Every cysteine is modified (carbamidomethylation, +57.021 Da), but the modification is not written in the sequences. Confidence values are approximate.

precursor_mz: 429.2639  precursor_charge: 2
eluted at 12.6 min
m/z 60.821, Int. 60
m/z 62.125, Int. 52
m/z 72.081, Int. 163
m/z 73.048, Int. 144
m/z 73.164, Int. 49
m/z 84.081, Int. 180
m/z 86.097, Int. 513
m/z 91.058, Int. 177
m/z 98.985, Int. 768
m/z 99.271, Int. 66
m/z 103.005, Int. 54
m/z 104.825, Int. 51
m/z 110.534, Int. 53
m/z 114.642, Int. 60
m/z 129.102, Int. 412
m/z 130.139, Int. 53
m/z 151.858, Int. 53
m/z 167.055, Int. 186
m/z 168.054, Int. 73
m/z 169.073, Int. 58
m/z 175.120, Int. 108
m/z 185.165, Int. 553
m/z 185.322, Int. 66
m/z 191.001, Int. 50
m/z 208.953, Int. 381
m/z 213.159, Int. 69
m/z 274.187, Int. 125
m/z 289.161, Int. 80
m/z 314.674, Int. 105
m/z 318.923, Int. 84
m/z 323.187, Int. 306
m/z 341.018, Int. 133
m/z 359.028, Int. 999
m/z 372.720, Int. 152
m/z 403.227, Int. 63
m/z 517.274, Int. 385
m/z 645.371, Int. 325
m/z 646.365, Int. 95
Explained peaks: y1 +R 175.12, y2 +V 274.19, y3 +E 403.23, y4 +N 517.27, y5 +K 645.37, y5^2+ 323.19, y6^2+ +V 372.72, b2 +LV 213.16, y5-NH3^2+ 314.67, a2 185.17, Imm-V 72.08, Imm-K-NH3 84.08, Imm-L/I 86.10
Suggested sequence: LVKNEVR, probability 0.99
Molecular formula: C37H68N12O11
Theoretical neutral mass: 856.5131 Da
Mass error: +0.2 ppm
Explained intensity: 42%
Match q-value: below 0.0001
Precursor neutral mass: 856.513 Da
Residues the ladder does not order: none

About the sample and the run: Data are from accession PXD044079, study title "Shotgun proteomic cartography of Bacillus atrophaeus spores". Organism: Bacillus atrophaeus ATCC 9372. The sample: strain: ATCC 9372; material: spores; extract: SDS-PAGE single band, trypsin digest. Protease for the digest: trypsin. Spectra from Q Exactive HF.